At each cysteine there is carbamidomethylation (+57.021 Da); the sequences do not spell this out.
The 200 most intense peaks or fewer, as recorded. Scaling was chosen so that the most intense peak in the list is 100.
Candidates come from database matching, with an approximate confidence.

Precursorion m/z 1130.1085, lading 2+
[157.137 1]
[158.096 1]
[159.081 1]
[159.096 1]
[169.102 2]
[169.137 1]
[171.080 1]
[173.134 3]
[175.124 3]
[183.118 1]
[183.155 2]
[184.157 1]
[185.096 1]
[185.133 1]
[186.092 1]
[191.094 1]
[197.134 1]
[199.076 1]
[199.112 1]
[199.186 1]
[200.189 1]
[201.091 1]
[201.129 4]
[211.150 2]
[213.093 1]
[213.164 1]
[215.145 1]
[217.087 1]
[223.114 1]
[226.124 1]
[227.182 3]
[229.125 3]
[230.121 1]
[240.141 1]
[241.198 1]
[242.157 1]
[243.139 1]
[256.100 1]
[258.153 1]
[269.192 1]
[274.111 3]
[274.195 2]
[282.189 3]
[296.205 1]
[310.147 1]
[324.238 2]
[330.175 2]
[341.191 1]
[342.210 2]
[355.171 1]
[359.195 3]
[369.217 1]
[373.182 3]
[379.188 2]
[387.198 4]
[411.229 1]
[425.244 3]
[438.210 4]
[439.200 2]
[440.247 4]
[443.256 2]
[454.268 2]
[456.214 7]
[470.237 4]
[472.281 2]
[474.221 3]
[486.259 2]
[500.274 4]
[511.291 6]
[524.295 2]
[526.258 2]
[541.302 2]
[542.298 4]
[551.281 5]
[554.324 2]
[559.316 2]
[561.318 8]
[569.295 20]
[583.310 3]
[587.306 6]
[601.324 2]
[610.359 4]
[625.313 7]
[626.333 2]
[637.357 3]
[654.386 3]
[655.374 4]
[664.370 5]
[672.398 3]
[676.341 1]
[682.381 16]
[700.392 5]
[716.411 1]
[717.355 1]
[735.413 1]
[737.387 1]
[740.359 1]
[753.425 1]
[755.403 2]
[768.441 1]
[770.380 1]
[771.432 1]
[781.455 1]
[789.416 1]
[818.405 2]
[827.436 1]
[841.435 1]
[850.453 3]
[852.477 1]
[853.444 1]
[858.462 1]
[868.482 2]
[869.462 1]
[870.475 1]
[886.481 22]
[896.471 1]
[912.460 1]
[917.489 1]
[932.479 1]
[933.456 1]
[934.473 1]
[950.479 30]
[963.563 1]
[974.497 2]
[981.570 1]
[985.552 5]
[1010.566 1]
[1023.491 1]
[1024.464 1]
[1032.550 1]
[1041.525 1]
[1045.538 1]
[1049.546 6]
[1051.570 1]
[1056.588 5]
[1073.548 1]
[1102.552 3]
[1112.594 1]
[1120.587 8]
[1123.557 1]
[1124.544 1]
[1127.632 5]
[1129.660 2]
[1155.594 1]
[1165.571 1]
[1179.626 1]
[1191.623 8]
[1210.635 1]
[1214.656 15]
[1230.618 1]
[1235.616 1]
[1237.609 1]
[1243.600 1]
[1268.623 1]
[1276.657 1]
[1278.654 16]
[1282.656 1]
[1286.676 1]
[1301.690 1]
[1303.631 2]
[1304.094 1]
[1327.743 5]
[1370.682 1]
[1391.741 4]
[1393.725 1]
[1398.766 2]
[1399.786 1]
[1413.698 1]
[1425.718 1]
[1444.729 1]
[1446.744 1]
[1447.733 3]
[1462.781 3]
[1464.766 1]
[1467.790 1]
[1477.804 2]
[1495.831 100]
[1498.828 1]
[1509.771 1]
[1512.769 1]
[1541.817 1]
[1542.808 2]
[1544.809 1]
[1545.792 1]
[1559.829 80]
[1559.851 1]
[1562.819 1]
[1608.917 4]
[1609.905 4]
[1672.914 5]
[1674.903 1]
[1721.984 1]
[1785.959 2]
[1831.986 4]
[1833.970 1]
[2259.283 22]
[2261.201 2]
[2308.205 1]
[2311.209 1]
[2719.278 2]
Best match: TVGTDLLPALSAAVPLDVFGM[Oxidation]R, probability 0.99
Formula: C101H167N25O31S
Calculated mass: 2258.1981 Da
Error: +1.9 ppm
Explained intensity: 63%
Bonds covered: 12 of 21
Source protein: D-inositol 3-phosphate glycosyltransferase (SRIMR7_08435, A0ABY3Z0Y8)
Location: 169-190
Order not shown by the fragments: T1-T4, P15-D17, V18-R22
Peak identities: 1495.831 y15-CH4SO, 1559.829 y15, 950.479 y8, 886.481 y8-CH4SO, 569.295 b6-H2O, 682.381 b7-H2O, 1278.654 y12, 1214.656 y12-CH4SO, 561.318 y5-CH4SO, 1120.587 y10, 1191.623 y11, 625.313 y5, 456.214 b5-H2O, 587.306 b6, 1049.546 y9, 511.291 int. PALSAA, 1127.632 y11-CH4SO, 1056.588 y10-CH4SO, 1672.914 y16, 700.392 b7, 1327.743 y13-CH4SO, 985.552 y9-CH4SO, 1391.741 y13, 1608.917 y16-CH4SO, 672.398 a7, 474.221 b5, 359.195 b4, 1462.781 y14, 425.244 int. VPLD, 1542.808 y15-NH3, 868.482 b9, 369.217 int. PALS, 1541.817 y15-H2O, 933.456 y8-NH3, 676.341 y6-CH4SO, 963.563 b10-H2O, 981.570 b10, 158.096 y1-NH3

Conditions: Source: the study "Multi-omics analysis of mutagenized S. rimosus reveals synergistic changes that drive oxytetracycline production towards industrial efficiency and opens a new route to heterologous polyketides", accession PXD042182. Sample species: Streptomyces rimosus subsp. rimosus. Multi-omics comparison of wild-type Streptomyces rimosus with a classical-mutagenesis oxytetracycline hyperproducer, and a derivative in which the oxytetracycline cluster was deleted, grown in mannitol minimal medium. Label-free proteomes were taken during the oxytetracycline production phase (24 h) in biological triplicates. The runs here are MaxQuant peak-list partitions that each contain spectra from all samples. Conditions of this sample: material: cells. Digest: trypsin. These spectra were measured on Q Exactive HF. Fragments with a clear isotope pattern were recalculated as singly charged ions.